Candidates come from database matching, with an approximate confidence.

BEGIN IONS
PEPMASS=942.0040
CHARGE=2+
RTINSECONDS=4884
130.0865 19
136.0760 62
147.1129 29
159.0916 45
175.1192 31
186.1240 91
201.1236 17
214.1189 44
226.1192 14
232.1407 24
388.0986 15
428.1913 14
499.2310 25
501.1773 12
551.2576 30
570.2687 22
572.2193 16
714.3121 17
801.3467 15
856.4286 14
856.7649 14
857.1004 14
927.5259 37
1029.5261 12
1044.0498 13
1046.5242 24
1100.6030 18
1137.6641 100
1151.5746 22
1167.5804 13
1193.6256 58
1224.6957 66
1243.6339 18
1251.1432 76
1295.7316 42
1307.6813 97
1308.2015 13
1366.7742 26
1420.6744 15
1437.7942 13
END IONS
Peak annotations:
175.1192: y1 +R
927.5259: y9
1137.6641: y11 +PL
1224.6957: y12 +S
1295.7316: y13 +A
1366.7742: y14 +A
428.1913: b4-H2O
499.2310: b5-H2O
570.2687: b6-H2O
214.1189: internal-AAA
159.0916: imm. W
Ranked matches:
  ASWTAAASPLPEGILGSVR (prob. 90%)
Molecular formula: C84H135N23O26 | Calculated monoisotopic mass: 1881.9949 Da | Explained intensity: 36% | Bonds covered: 6 of 18 | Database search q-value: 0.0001 | Neutral mass: 1881.993 Da

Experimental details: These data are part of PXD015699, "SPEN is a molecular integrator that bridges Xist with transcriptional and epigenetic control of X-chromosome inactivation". Taxonomy: Mus musculus. Conditions of this sample: material: nuclear extract; extract: GFP-trap immunoprecipitate. Proteins were cut into peptides with trypsin. Spectra were recorded on Q Exactive HF-X using HCD fragmentation.